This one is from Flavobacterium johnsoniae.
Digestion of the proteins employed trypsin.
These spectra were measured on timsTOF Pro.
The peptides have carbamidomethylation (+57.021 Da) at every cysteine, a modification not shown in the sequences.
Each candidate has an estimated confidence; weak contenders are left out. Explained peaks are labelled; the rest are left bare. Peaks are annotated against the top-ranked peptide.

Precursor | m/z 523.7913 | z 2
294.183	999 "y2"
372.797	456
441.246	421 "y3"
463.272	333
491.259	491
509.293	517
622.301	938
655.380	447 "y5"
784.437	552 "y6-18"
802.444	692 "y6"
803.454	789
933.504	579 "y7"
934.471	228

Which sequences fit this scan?
1. LMFLTFFK: 99%

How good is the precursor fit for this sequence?
Referenced to the computed m/z of 523.7908, the error is +0.9 ppm.

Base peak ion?
The peak at m/z 294.183 belongs to y2, i.e. the last 2 residues (FK), charge 1+.

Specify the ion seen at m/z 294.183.
m/z 294.183 = y2; the last 2 residues (FK), charge 1+.